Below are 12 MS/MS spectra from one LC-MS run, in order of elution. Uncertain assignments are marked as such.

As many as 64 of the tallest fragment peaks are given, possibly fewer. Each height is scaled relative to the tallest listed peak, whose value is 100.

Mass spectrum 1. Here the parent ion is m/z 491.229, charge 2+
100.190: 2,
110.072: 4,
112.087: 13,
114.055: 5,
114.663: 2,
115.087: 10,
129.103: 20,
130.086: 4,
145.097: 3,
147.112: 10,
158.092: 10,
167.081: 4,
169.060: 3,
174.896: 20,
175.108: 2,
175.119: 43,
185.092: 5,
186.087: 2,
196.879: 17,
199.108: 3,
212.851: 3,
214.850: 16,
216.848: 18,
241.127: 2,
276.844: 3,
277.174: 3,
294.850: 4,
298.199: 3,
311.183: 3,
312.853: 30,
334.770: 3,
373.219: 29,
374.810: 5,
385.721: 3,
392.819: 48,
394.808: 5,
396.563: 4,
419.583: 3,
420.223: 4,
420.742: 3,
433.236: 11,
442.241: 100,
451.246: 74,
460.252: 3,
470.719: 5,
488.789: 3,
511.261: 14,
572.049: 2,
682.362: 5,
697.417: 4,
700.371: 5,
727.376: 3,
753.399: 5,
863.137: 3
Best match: [Acetyl]-AATRS[Phospho]PTR, 0.65 or [Acetyl]-AAT[Phospho]RSPTR, 0.35
Protein: Inactive ubiquitin thioesterase OTULINL (OTULINL, Q9NUU6)
Peak assignments (best match):
m/z 112.087: immonium R-NH3
m/z 114.055: b1
m/z 158.092: y1-NH3
m/z 167.081: b2-H2O
m/z 175.119: y1
m/z 185.092: b2
m/z 373.219: y3
m/z 385.721: y7-H3PO4²⁺
m/z 442.241: b4
m/z 511.261: b5-H3PO4

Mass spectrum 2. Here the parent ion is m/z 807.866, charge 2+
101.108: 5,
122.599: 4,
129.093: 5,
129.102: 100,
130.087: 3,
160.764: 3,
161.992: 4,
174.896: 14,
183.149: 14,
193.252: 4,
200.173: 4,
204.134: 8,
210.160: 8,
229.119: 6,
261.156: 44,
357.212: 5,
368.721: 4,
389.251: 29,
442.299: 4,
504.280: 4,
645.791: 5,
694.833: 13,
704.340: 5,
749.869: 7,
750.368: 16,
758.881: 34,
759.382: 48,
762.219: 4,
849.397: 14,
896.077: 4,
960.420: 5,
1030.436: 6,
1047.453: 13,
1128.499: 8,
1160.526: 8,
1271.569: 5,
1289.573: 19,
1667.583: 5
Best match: KVELS[Phospho]ESEEDKGGK, 0.90 or KVELSES[Phospho]EEDKGGK, 0.05
Bonds covered: 6 of 13; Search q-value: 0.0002; Protein: Serine/arginine repetitive matrix protein 1 (SRRM1, Q8IYB3)
Peak assignments (best match):
m/z 101.108: a1
m/z 129.102: y1-H2O
m/z 130.087: y1-NH3
m/z 200.173: a2
m/z 204.134: y2
m/z 210.160: b2-H2O
m/z 229.119: int VE
m/z 261.156: y3
m/z 357.212: b3
m/z 389.251: y4
m/z 504.280: y5
m/z 694.833: y13-H3PO4²⁺
m/z 758.881: precursor-H3PO4²⁺
m/z 759.382: precursor-H3PO4²⁺+i
m/z 849.397: y8
m/z 960.420: y9-H2O
m/z 1047.453: y10-H3PO4
m/z 1128.499: b10-H3PO4
m/z 1160.526: y11-H3PO4
m/z 1289.573: y12-H3PO4

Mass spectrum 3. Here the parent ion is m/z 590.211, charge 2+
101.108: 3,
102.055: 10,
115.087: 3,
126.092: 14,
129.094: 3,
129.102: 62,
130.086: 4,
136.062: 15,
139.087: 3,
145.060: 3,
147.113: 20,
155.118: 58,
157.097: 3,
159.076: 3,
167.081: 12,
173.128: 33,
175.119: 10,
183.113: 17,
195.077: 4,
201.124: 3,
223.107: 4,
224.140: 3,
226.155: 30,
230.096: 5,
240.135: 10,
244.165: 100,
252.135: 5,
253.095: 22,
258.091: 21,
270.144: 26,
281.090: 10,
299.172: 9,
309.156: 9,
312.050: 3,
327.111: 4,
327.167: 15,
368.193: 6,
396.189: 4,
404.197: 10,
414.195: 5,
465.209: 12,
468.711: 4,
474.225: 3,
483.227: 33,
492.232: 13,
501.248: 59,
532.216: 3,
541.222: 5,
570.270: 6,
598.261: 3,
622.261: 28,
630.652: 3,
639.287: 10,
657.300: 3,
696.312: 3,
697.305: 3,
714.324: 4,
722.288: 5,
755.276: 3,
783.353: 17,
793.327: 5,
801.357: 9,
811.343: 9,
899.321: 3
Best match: S[Phospho]LSGSS[Phospho]PC[Carbamidomethyl]PK, 0.98
Bonds covered: 6 of 9; Protein: Serine/arginine repetitive matrix protein 2 (SRRM2, Q9UQ35)
Peak assignments:
m/z 101.108: immonium K
m/z 129.102: y1-H2O
m/z 130.086: y1-NH3
m/z 147.113: y1
m/z 183.113: b2-H3PO4
m/z 226.155: y2-H2O
m/z 244.165: y2
m/z 253.095: a2
m/z 270.144: b3-H3PO4
m/z 281.090: b2
m/z 327.167: b4-H3PO4
m/z 404.197: y3
m/z 414.195: b5-H3PO4
m/z 501.248: y4
m/z 541.222: precursor-H3PO4²⁺
m/z 570.270: y5-H3PO4
m/z 657.300: y6-H3PO4
m/z 714.324: y7-H3PO4
m/z 755.276: y6
m/z 801.357: y8-H3PO4
m/z 899.321: y8

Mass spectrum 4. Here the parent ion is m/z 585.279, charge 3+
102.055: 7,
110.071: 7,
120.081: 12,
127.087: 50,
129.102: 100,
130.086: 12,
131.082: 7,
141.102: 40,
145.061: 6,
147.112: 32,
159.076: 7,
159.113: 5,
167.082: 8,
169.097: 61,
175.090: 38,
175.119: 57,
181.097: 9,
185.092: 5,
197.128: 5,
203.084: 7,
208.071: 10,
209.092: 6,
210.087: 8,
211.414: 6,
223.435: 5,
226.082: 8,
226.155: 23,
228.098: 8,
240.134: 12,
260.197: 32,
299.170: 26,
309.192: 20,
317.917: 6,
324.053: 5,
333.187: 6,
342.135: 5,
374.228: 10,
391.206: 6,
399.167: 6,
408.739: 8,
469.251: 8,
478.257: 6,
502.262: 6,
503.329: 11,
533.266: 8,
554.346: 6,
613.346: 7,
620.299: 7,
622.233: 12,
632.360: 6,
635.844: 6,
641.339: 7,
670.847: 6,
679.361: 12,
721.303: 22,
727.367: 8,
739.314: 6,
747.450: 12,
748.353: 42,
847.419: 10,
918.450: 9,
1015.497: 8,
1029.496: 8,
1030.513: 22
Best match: RASS[Phospho]ASVPAVGASAEGTR, 0.45 or RAS[Phospho]SASVPAVGASAEGTR, 0.40 or RASSAS[Phospho]VPAVGASAEGTR, 0.05
Protein: Pantothenate kinase 2, mitochondrial (PANK2, Q9BZ23)
Peak assignments (best match):
m/z 102.055: immonium E
m/z 175.119: y1
m/z 299.170: int AVGA
m/z 333.187: y3
m/z 533.266: y5
m/z 620.299: y6
m/z 622.233: b6-H2O
m/z 641.339: b7-H3PO4
m/z 721.303: b7-H2O
m/z 739.314: b7
m/z 748.353: y8
m/z 847.419: y9
m/z 918.450: y10
m/z 1015.497: y11

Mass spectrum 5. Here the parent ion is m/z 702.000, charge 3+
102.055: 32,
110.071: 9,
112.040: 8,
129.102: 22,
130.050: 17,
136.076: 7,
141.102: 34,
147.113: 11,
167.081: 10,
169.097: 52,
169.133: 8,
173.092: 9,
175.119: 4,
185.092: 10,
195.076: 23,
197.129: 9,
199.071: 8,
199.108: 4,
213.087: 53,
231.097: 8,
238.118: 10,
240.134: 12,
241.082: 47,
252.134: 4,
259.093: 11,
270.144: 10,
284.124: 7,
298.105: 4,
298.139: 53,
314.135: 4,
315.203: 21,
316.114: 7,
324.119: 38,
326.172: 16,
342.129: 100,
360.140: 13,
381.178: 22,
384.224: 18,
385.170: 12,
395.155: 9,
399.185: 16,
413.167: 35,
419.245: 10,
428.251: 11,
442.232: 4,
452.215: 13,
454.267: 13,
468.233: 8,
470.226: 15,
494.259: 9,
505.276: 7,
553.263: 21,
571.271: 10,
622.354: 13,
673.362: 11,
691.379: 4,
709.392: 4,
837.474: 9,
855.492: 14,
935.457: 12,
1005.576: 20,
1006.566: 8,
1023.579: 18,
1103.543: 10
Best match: [Acetyl]-SETAPAETATPAPVEKS[Phospho]PAK, 0.85 or another sequence or form, 0.15
Bonds covered: 7 of 19; Protein: Histone H1.5 (H1-5, P16401)
Peak assignments:
m/z 102.055: a1
m/z 129.102: y1-H2O
m/z 130.050: b1
m/z 147.113: y1
m/z 231.097: a2
m/z 240.134: int APA
m/z 241.082: b2-H2O
m/z 252.134: int TAP-H2O
m/z 259.093: b2
m/z 270.144: int TAP
m/z 298.139: int PAE
m/z 315.203: y3
m/z 326.172: int PVE
m/z 342.129: b3-H2O
m/z 360.140: b3
m/z 384.224: y4-H3PO4
m/z 399.185: int ETAP
m/z 413.167: b4-H2O
m/z 419.245: y8-H3PO4²⁺
m/z 454.267: int PVEK
m/z 468.233: y8²⁺
m/z 470.226: int PAETA
m/z 494.259: int PAPVE
m/z 571.271: int PAETAT
m/z 622.354: int PAPVEK
m/z 935.457: y8
m/z 1005.576: y10-H3PO4
m/z 1103.543: y10

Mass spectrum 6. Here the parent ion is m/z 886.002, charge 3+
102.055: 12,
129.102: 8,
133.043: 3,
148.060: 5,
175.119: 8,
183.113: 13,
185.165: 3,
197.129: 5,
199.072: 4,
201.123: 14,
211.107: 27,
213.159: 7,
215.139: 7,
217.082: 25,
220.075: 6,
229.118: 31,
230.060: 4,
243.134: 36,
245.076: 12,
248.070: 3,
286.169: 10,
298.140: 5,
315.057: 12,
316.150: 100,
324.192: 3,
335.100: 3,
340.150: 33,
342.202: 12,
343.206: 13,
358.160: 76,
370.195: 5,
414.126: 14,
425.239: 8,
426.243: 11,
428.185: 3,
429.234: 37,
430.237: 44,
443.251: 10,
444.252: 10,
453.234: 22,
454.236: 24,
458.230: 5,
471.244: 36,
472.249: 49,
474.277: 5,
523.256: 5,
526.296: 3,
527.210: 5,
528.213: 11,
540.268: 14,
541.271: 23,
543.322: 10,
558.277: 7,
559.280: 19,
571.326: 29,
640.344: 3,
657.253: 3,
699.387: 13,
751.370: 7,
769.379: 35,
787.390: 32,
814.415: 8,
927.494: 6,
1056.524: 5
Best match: C[Carbamidomethyl]SSS[Phospho]SGGGS[Phospho]SGDEDGLELDGAPGGGKR, 0.20 or C[Carbamidomethyl]SSS[Phospho]SGGGSS[Phospho]GDEDGLELDGAPGGGKR, 0.15 or C[Carbamidomethyl]SSS[Phospho]S[Phospho]GGGSSGDEDGLELDGAPGGGKR, 0.15 or C[Carbamidomethyl]SSSS[Phospho]GGGS[Phospho]SGDEDGLELDGAPGGGKR, 0.15 or another sequence or form, 0.35
Peak assignments (best match):
m/z 102.055: immonium E
m/z 133.043: a1
m/z 175.119: y1
m/z 220.075: a2
m/z 230.060: b2-H2O
m/z 248.070: b2
m/z 286.169: y6²⁺
m/z 335.100: b3
m/z 343.206: y3-NH3
m/z 474.277: y5
m/z 571.326: y6
m/z 699.387: y8
m/z 814.415: y9
m/z 927.494: y10

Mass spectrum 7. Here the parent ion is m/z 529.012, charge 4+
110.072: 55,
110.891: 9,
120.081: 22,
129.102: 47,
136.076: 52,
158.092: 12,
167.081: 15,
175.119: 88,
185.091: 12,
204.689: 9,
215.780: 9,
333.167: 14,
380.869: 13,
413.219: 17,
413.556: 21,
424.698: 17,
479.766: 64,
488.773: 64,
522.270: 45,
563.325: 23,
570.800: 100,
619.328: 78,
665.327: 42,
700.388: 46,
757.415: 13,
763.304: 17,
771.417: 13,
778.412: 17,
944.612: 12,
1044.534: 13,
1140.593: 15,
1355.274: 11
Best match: TPKDS[Phospho]PGIPPSANAHQLFR, 0.70 or T[Phospho]PKDSPGIPPSANAHQLFR, 0.15
Protein: Ribosomal protein S6 kinase alpha-3 (RPS6KA3, P51812)
Peak assignments (best match):
m/z 110.072: immonium H
m/z 120.081: immonium F
m/z 158.092: y1-NH3
m/z 167.081: int PS-H2O
m/z 175.119: y1
m/z 185.091: int PS
m/z 333.167: b7-H3PO4²⁺
m/z 380.869: y10³⁺
m/z 413.219: y11³⁺
m/z 413.556: y11³⁺+i
m/z 522.270: y9²⁺
m/z 563.325: y4
m/z 570.800: y10²⁺
m/z 619.328: y11²⁺
m/z 665.327: b7-H3PO4
m/z 700.388: y5
m/z 763.304: b7
m/z 771.417: y6
m/z 778.412: b8-H3PO4
m/z 1140.593: y10

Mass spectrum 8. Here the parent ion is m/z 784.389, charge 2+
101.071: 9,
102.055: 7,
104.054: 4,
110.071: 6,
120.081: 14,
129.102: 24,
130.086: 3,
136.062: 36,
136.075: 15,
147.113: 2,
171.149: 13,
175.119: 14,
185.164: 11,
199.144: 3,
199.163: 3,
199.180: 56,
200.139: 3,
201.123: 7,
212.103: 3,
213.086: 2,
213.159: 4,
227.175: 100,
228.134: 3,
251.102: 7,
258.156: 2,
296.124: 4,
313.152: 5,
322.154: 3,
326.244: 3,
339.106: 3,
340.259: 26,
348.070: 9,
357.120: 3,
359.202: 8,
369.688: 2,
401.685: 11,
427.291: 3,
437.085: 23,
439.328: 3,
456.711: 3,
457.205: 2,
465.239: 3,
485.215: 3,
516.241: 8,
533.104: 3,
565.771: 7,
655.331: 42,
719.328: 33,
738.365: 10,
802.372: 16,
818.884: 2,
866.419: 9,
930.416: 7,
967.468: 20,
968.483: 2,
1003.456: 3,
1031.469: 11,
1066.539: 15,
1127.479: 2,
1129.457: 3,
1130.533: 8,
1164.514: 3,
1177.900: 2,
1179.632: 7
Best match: ILIVTQT[Phospho]PHYM[Oxidation]R, 0.99
Bonds covered: 7 of 11; Protein: La-related protein 1 (LARP1, Q6PKG0)
Peak assignments:
m/z 101.071: immonium Q
m/z 104.054: immonium M
m/z 110.071: immonium H
m/z 136.075: immonium Y
m/z 175.119: y1
m/z 185.164: int IV-CO
m/z 199.180: a2
m/z 201.123: int VT
m/z 213.159: int IV
m/z 227.175: b2
m/z 258.156: y2-CH4SO
m/z 322.154: y2
m/z 326.244: int LIV
m/z 340.259: b3
m/z 401.685: y6-H3PO4²⁺
m/z 427.291: int LIVT
m/z 439.328: b4
m/z 485.215: y3
m/z 516.241: y8-H3PO4²⁺
m/z 565.771: y9-H3PO4²⁺
m/z 655.331: y5-CH4SO
m/z 719.328: y5
m/z 802.372: y6-H3PO4
m/z 930.416: y7-H3PO4
m/z 1031.469: y8-H3PO4
m/z 1066.539: b9-NH3
m/z 1129.457: y8
m/z 1130.533: y9-H3PO4
m/z 1164.514: y9-CH4SO

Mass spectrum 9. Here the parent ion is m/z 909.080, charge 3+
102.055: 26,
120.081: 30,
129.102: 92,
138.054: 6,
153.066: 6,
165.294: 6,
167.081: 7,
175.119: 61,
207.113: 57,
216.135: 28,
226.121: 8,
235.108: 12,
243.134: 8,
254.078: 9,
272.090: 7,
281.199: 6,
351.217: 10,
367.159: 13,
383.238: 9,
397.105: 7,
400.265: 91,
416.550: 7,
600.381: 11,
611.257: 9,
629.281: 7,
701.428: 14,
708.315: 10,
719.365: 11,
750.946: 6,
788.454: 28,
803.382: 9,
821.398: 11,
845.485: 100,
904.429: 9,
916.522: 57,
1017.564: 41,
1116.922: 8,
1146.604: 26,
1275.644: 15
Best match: SFSKEELM[Oxidation]SS[Phospho]DLEETAGSTSIPKR, 0.50 or SFSKEELM[Oxidation]S[Phospho]SDLEETAGSTSIPKR, 0.45
Protein: Nucleolar protein 56 (NOP56, O00567)
Peak assignments (best match):
m/z 102.055: immonium E
m/z 120.081: immonium F
m/z 175.119: y1
m/z 207.113: a2
m/z 216.135: int SK
m/z 235.108: b2
m/z 243.134: int EL
m/z 351.217: y6²⁺
m/z 383.238: y3-NH3
m/z 400.265: y3
m/z 600.381: y5
m/z 701.428: y6
m/z 708.315: b6
m/z 788.454: y7
m/z 803.382: b7-H2O
m/z 821.398: b7
m/z 845.485: y8
m/z 916.522: y9
m/z 1017.564: y10
m/z 1146.604: y11
m/z 1275.644: y12

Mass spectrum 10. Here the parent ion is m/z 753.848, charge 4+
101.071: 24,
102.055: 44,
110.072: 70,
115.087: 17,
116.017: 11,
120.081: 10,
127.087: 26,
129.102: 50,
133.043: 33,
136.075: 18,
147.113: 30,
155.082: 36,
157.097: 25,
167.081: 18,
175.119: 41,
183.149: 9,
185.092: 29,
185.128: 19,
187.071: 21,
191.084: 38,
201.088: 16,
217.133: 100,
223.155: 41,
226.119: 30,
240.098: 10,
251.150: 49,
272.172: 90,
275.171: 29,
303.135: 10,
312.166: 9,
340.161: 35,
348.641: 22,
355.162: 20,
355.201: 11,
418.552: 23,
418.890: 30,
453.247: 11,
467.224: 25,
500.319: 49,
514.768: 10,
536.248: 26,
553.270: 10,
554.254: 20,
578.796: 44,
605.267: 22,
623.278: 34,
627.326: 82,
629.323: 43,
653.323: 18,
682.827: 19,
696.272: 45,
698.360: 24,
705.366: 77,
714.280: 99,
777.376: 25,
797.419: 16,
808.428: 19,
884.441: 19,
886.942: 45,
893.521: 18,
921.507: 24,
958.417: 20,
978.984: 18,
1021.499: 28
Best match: HISESC[Carbamidomethyl]PFPSPGGQLAEVHSVS[Phospho]PEQGAK, 0.85 or another sequence or form, 0.15
Bonds covered: 7 of 27; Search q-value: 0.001; Protein: Probable ATP-dependent RNA helicase DDX59 (DDX59, Q5T1V6)
Peak assignments:
m/z 101.071: immonium Q
m/z 102.055: immonium E
m/z 110.072: immonium H
m/z 120.081: immonium F
m/z 129.102: y1-H2O
m/z 133.043: immonium C(cam)
m/z 147.113: y1
m/z 223.155: a2
m/z 251.150: b2
m/z 275.171: y3
m/z 340.161: int PGGQ
m/z 348.641: b6-H2O²⁺
m/z 355.162: int PEQ
m/z 453.247: int PGGQL
m/z 467.224: b4
m/z 536.248: b5-H2O
m/z 554.254: b5
m/z 629.323: y6
m/z 696.272: b6-H2O
m/z 714.280: b6
m/z 797.419: y8-H3PO4
m/z 884.441: y9-H3PO4
m/z 886.942: y18-H3PO4²⁺
m/z 978.984: y20-H3PO4²⁺
m/z 1021.499: y10-H3PO4

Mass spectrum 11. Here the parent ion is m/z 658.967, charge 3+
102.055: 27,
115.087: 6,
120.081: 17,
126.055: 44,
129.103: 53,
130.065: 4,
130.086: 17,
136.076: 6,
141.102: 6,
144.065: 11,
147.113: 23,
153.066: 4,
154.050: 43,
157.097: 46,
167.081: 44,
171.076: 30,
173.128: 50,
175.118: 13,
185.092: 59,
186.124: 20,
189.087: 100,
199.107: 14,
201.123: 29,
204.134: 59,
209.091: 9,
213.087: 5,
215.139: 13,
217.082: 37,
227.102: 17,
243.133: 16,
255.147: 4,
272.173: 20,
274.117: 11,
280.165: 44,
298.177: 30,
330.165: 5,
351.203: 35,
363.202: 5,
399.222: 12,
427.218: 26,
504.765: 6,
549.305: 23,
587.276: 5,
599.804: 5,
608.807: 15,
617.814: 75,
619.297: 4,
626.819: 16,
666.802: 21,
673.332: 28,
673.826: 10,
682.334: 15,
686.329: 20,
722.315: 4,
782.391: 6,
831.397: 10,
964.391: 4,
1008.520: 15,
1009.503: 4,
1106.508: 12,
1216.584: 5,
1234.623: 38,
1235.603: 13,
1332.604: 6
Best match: SEPSLEPESFRS[Phospho]PTFGK, 0.90 or SEPSLEPES[Phospho]FRSPTFGK, 0.05
Bonds covered: 7 of 16; Protein: Palmitoyltransferase ZDHHC5 (ZDHHC5, Q9C0B5)
Peak assignments (best match):
m/z 102.055: immonium E
m/z 120.081: immonium F
m/z 129.103: y1-H2O
m/z 130.086: y1-NH3
m/z 147.113: y1
m/z 186.124: y2-H2O
m/z 189.087: a2
m/z 204.134: y2
m/z 217.082: b2
m/z 280.165: int PSL-H2O
m/z 298.177: int PSL
m/z 330.165: int SLE
m/z 351.203: y3
m/z 427.218: int EPSL
m/z 504.765: y9-H3PO4²⁺
m/z 549.305: y5
m/z 617.814: y11-H3PO4²⁺
m/z 666.802: y11²⁺
m/z 682.334: y12-H3PO4²⁺
m/z 722.315: y12-H2O²⁺
m/z 782.391: y14-H3PO4²⁺
m/z 1008.520: y9-H3PO4
m/z 1106.508: y9
m/z 1234.623: y11-H3PO4
m/z 1332.604: y11

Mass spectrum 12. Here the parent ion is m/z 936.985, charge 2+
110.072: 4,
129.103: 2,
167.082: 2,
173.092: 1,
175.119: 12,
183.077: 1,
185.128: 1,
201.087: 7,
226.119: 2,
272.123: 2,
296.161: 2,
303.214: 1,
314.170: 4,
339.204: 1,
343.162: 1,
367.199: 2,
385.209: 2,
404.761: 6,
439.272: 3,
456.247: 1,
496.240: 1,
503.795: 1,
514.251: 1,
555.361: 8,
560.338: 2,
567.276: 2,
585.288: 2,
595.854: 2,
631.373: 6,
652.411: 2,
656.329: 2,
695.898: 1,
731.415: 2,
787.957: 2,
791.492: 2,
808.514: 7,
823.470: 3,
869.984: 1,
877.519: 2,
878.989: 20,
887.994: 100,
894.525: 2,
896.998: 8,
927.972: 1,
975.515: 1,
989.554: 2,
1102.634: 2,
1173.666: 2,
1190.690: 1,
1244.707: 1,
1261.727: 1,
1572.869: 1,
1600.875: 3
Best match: EALAEAALES[Phospho]PRPALVR, 0.99
Bonds covered: 10 of 16; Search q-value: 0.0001; Protein: Na(+)/H(+) exchange regulatory cofactor NHE-RF1 (NHERF1, O14745)
Peak assignments:
m/z 173.092: a2
m/z 175.119: y1
m/z 183.077: b2-H2O
m/z 185.128: int AL
m/z 201.087: b2
m/z 272.123: int AEA
m/z 296.161: b3-H2O
m/z 314.170: b3
m/z 343.162: int AEAA
m/z 367.199: b4-H2O
m/z 385.209: b4
m/z 439.272: y8-H3PO4²⁺
m/z 496.240: b5-H2O
m/z 503.795: y9-H3PO4²⁺
m/z 514.251: b5
m/z 555.361: y5
m/z 560.338: y10-H3PO4²⁺
m/z 567.276: b6-H2O
m/z 585.288: b6
m/z 595.854: y11-H3PO4²⁺
m/z 631.373: y12-H3PO4²⁺
m/z 656.329: b7
m/z 695.898: y13-H3PO4²⁺
m/z 731.415: y14-H3PO4²⁺
m/z 787.957: y15-H3PO4²⁺
m/z 791.492: y7-NH3
m/z 808.514: y7
m/z 823.470: y16-H3PO4²⁺
m/z 887.994: precursor-H3PO4²⁺
m/z 927.972: precursor-H2O²⁺
m/z 975.515: y8
m/z 1261.727: y12-H3PO4
m/z 1600.875: b16-H3PO4

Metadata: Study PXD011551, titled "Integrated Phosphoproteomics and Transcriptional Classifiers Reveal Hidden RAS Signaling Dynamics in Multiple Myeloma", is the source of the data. The sample under study is from Homo sapiens. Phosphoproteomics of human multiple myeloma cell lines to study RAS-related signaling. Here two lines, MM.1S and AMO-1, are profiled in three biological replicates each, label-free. Conditions of this sample: health: multiple myeloma; strain: MM.1S; extract: phosphopeptide enrichment (Fe3+-IMAC). Protein cleavage by trypsin. The instrument in this experiment was Q Exactive Plus; ions were fragmented by HCD.